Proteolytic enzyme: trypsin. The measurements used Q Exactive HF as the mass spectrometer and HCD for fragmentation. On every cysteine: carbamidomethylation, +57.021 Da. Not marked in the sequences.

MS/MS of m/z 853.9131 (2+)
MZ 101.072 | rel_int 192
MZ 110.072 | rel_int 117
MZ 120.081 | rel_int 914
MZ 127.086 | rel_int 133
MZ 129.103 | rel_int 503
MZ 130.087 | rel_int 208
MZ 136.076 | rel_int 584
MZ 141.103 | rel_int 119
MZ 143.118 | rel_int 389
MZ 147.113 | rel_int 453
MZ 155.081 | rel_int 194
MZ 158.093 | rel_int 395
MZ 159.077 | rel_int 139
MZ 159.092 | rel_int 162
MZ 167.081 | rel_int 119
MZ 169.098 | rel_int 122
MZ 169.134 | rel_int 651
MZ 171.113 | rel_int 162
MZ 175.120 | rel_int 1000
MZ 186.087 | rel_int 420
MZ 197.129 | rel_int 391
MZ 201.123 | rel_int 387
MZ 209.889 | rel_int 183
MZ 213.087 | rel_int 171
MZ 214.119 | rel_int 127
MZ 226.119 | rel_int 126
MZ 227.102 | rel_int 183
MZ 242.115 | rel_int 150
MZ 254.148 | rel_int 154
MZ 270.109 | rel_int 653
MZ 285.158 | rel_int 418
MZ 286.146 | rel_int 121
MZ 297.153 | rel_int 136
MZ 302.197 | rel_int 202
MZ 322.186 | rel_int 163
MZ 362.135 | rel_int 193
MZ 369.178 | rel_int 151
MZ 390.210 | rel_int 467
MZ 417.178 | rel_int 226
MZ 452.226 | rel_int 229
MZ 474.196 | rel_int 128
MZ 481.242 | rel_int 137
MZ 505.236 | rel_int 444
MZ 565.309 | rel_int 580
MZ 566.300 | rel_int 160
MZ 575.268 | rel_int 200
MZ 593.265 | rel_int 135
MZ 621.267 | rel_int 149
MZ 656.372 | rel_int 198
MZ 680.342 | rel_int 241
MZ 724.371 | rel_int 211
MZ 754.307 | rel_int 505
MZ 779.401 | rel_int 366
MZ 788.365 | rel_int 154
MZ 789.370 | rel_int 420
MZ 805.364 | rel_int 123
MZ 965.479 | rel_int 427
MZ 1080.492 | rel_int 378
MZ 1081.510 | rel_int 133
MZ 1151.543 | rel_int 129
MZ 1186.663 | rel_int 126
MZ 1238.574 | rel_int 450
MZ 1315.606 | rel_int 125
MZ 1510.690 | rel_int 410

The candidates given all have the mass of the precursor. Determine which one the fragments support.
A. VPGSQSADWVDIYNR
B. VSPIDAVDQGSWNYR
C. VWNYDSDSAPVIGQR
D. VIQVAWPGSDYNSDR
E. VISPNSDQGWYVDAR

A fits best.

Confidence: 99%
Marked peaks: 175.120: y1 +R; 452.226: y3 +YN; 565.309: y4 +I; 680.342: y5 +D; 779.401: y6 +V; 965.479: y7 +W; 1080.492: y8 +D; 1151.543: y9 +A; 1238.574: y10 +S; 1510.690: y13 +GSQ; 197.129: b2 +VP; 254.148: b3 +G; 158.093: y1-NH3; 169.134: a2; 242.115: internal-PGS; 101.072: Q immonium; 136.076: Y immonium; 159.092: W immonium